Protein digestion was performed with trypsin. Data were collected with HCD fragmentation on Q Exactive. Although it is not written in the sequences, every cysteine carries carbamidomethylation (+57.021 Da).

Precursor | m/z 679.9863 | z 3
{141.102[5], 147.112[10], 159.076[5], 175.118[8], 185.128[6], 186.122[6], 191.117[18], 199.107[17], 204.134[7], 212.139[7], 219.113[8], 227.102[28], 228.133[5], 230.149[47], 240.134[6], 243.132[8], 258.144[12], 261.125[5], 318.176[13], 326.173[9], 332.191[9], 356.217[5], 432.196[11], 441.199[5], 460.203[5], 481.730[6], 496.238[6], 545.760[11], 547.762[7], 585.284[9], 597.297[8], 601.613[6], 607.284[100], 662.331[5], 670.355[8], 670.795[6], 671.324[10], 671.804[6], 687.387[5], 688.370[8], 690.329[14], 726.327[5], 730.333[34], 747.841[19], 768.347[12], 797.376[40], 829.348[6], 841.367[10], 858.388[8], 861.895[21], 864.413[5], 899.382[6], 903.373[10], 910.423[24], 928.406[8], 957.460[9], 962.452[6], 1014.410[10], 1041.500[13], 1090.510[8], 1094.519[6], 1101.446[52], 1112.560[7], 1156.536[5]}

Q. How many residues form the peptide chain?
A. The peptide is 19 residues long.

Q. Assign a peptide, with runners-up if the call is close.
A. {"FAPEVDGEVHVQPGEDGQK": "confident, 99%"}

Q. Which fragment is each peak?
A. y1 (147.112), y3 (332.191), y7 (730.333), y8 (858.388), y9 (957.460), y10 (1094.519), y10++ (547.762), y11++ (597.297), y13++ (690.329), y14++ (747.841), y15++ (797.376), y16++ (861.895), y17++ (910.423), y17+++ (607.284), b2 (219.113), y2-NH3 (258.144), y8-NH3 (841.367), a2 (191.117), internal PEVD (441.199)